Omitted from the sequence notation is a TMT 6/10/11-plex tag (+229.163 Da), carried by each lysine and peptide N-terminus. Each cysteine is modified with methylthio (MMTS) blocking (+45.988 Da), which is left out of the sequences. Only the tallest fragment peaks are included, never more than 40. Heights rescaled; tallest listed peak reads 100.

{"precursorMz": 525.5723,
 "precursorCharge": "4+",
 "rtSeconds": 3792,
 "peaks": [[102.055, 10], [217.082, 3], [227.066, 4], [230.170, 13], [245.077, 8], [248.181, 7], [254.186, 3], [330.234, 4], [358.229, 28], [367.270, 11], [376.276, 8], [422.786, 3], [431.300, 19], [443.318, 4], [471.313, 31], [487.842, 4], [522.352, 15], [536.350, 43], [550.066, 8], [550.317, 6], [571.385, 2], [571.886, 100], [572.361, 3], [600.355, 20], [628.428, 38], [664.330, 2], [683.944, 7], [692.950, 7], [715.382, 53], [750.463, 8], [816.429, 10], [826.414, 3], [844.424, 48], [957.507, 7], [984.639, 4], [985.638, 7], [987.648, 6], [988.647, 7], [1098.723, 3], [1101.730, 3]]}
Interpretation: QLEDELVS(-18.01)LQKK
Chance of being right: 0.90
Bond coverage: 11 of 11; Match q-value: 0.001; Protein's organism: Mus musculus; Observed mass: 2098.260 Da
Assignments:
E immonium	102.055
internal ED-CO	217.082
internal ED-H2O	227.066
tag ion	230.170
internal ED	245.077
a1	330.234
b1	358.229
y2(2+)	367.270
y1	376.276
y3-NH3(2+)	422.786
y3(2+)	431.300
a2	443.318
b2	471.313
y4(2+)	487.842
y5(2+)	522.352
y6(2+)	571.886
a3	572.361
b3	600.355
y7(2+)	628.428
y8-H2O(2+)	683.944
y8(2+)	692.950
b4	715.382
y9(2+)	750.463
a5	816.429
b5-H2O	826.414
b5	844.424
b6	957.507

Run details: Material from Mus musculus was analysed. Tissue proteins extracted, trypsin digested, TMT 10-plex labeled and pooled; acetyl-lysine immunoaffinity enrichment, then TiO2 phosphopeptide enrichment of flow-through; 2D nanoLC-MS/MS on Dionex UltiMate 3000 with Orbitrap Fusion Lumos, MS2 quantification. The peptides come from proteins digested with trypsin. Spectra were acquired on Orbitrap Fusion Lumos.